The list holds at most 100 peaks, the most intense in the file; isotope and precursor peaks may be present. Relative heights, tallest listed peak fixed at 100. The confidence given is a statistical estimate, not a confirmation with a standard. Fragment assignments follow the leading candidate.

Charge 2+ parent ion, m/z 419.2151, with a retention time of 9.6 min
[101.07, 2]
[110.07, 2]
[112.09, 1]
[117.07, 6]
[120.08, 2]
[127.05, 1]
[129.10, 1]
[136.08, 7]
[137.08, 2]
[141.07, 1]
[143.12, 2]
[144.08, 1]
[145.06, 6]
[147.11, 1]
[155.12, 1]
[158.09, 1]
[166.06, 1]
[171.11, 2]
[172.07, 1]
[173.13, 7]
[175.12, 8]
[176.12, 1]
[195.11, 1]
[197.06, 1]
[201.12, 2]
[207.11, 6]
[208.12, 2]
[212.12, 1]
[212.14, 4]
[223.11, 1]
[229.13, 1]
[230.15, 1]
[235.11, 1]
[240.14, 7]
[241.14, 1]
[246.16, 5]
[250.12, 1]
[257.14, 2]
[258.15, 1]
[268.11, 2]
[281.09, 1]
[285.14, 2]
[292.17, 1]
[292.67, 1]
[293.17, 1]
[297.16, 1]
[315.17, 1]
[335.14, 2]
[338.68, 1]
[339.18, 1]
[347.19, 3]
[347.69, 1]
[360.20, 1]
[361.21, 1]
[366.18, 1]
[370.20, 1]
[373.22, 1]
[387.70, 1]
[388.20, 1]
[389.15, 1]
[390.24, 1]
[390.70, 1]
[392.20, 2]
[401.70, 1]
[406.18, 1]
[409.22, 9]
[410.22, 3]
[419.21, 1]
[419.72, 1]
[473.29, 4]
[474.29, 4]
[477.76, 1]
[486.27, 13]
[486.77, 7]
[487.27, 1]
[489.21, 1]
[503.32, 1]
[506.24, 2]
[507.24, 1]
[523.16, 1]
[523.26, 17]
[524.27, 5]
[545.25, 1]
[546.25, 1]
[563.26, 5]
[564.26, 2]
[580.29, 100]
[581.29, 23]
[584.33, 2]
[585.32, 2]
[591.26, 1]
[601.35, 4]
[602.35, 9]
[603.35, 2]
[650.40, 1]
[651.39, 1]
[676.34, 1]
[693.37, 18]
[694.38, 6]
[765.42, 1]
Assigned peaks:
y1 +R 175.12
y2 +A 246.16
y3 +Y 409.22
y4 +N 523.26
y5 +G 580.29
y6 +L 693.37
y6 2+ 347.19
y7 2+ +S 390.70
b2 +GS 145.06
b4 +LG 315.17
y1-NH3 158.09
y2-NH3 229.13
y3-NH3 392.20
y4-NH3 506.24
y5-NH3 563.26
y6-NH3 676.34
y6-NH3 2+ 338.68
b2-H2O 127.05
b3-H2O 240.14
b4-H2O 297.16
a2 117.07
a3 230.15
int LG-CO 143.12
int GN-CO 144.08
int LG 171.11
int GN 172.07
int SL-CO 173.13
int SL 201.12
int YA-CO 207.11
int YA 235.11
int SLG 258.15
int GNY 335.14
int GNYA 406.18
imm R-NH3 112.09
imm Y 136.08
imm Y M+1 137.08
y1 M+1 176.12
int YA-CO M+1 208.12
b3-H2O M+1 241.14
y6-NH3 2+ M+1 339.18
y6 2+ M+1 347.69
y4-NH3 M+1 507.24
y4 M+1 524.27
y5-NH3 M+1 564.26
y5 M+1 581.29
y6 M+1 694.38
Proposed sequence: GSLGNYAR (high, 99%)
Molecular formula: C35H56N12O12
Mass error: +1.9 ppm
Backbone bonds with an ion: 7 of 7
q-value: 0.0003
From protein: Coat F domain (DEACI_2870, A0A8S0XYI2)
Residues: 16-23
Observed mass: 836.416 Da
Order not shown by the fragments: none

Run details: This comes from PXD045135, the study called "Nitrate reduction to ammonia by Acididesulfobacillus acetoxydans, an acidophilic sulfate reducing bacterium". organism=Acididesulfobacillus acetoxydans. Recorded for this sample: strain: DSM 29876; material: cells; medium: anoxic basal medium with glycerol and yeast extract; time: mid-exponential phase; treatment: sulfate as electron acceptor (20 mM sulfate). Protease for the digest: trypsin. For these measurements the instrument was Orbitrap Exploris 480 and fragmentation was done by HCD.